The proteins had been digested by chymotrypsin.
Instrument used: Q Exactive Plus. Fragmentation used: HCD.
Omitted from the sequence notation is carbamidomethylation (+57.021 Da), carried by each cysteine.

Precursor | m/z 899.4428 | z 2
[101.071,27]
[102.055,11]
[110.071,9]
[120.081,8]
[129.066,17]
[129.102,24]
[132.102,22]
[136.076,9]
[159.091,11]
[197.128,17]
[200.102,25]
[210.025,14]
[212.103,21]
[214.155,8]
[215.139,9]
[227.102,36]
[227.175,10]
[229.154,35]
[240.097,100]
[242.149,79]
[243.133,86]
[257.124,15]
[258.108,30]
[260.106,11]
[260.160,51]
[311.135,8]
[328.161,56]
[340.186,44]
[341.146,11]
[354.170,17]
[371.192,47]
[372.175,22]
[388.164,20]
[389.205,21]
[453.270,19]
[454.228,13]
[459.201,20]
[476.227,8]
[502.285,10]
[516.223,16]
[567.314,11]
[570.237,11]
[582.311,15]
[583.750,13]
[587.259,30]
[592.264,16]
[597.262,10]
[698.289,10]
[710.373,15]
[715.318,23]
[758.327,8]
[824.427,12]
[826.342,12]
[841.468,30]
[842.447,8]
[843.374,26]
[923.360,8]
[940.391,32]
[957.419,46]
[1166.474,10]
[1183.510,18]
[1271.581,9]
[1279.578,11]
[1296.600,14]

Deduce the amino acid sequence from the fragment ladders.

Given a precursor m/z of 899.4428 and a charge of 2+, the neutral mass equals 1796.871 Da.

The y series goes from the C-terminus, and its starting value is water plus a proton (19.018):
y1 132.102: +113.084 = L/I
y2 260.160: +128.058 = Q
y3 389.205: +129.045 = E
y4 502.285: +113.080 = L/I
y? 841.468: +339.183 = an unassigned stretch
From the last y ion up to MH+: 956.41 = an unassigned stretch

Take a proton (1.007) as the start and read the b series from the N-terminus:
b2 200.102: +199.095 = maybe A + Q; order not shown
b3 328.161: +128.059 = Q
b4 459.201: +131.040 = M
b5 587.259: +128.058 = Q
b6 715.318: +128.059 = Q
b7 843.374: +128.056 = Q
b8 957.419: +114.045 = N
b10 1183.510: +226.091 = maybe E + P; order not shown
b11 1296.600: +113.090 = L/I

The steps fix <199.095>QMQQQN<226.091>LLEQL, where a mass stands for residues that they leave open. Any L could be I.

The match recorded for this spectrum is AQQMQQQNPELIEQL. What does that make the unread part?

- AQ: calculated 199.096, observed 199.095
- PE: calculated 226.095, observed 226.091
Whole peptide: calculated 1796.873 Da, measured 1796.871.

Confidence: very high
Annotation: 132.10 [y1], 260.16 [y2], 389.21 [y3], 502.29 [y4], 841.47 [y7], 200.10 [b2], 328.16 [b3], 459.20 [b4], 587.26 [b5], 715.32 [b6], 843.37 [b7], 957.42 [b8], 1183.51 [b10], 1296.60 [b11], 242.15 [y2-H2O], 243.13 [y2-NH3], 371.19 [y3-H2O], 372.18 [y3-NH3], 311.14 [b3-NH3], 570.24 [b5-NH3], 698.29 [b6-NH3], 826.34 [b7-NH3], 940.39 [b8-NH3], 1279.58 [b11-NH3], 212.10 [internal-NP], 227.10 [internal-PE], 227.18 [internal-LI], 240.10 [internal-EQ-H2O], 257.12 [internal-QQ], 258.11 [internal-EQ], 260.11 [internal-QM], 340.19 [internal-PEL], 341.15 [internal-NPE], 388.16 [internal-QQM], 453.27 [internal-PELI], 454.23 [internal-NPEL], 516.22 [internal-QQMQ], 582.31 [internal-PELIE], 710.37 [internal-PELIEQ], 101.07 [immonium Q], 102.06 [immonium E]